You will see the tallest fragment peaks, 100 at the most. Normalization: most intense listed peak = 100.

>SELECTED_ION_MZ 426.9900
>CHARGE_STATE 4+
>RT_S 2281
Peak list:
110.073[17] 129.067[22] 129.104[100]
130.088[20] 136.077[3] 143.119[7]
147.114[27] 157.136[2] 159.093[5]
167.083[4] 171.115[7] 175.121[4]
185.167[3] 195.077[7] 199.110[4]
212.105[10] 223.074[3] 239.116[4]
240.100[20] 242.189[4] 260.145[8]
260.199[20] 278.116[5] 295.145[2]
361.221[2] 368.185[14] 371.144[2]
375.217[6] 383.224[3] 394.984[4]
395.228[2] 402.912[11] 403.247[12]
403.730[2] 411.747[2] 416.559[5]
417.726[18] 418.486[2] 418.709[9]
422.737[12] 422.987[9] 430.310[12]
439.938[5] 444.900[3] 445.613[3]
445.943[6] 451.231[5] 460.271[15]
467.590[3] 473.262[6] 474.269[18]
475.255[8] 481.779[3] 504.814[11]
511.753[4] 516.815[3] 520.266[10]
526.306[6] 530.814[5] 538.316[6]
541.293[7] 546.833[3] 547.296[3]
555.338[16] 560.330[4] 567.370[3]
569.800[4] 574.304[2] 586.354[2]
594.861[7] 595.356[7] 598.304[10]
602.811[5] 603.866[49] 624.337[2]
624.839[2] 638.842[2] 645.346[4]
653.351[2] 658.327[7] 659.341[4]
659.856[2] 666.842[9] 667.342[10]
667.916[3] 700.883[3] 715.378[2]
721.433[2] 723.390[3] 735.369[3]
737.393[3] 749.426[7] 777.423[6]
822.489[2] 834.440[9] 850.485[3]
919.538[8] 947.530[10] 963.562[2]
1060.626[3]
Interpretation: [-17.0265]-QQMKPTWRVHGIIK
Estimated confidence: confident, 99%
Modifications: cyclisation to pyroglutamate on the N-terminus
Molecular formula: C78H125N23O18S
Theoretical neutral mass: 1703.9294 Da
Error: +0.9 ppm
Backbone bonds with an ion: 11 of 13
Source protein: Xaa-Arg dipeptidase (PM20D2, Q8IYS1)
Residues: 243-256
Taxon: Homo sapiens
Observed mass: 1703.931 Da
Residues the ladder does not order: Q1-Q2, W7-R8
Fragment matches: imm(H) = 110.07; y1-H2O = 129.10; y1-NH3 = 130.09; y1 = 147.11; imm(W) = 159.09; a2 = 212.11; b2-NH3 = 223.07; b2 = 240.10; y2-H2O = 242.19; y2 = 260.20; b3 = 371.14; y10+++ = 402.91; y10+++ iso1 = 403.25; parent-NH3++++ = 422.74; parent-NH3++++ iso1 = 422.99; y4 = 430.31; b11+++ = 444.90; y11+++ = 445.61; y8++ = 504.81; b8-NH3++ = 511.75; b8++ = 520.27; int PTWR = 541.29; y9++ = 555.34; y5 = 567.37; b9++ = 569.80; y10-H2O++ = 594.86; y10-NH3++ = 595.36; y10++ = 603.87; b11-NH3++ = 658.33; b11++ = 666.84; b11++ iso1 = 667.34; y11++ = 667.92; b12++ = 723.39; int PTWRVH = 777.42

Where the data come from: Biological source: Homo sapiens. The digestion used trypsin. Dissociation method: HCD.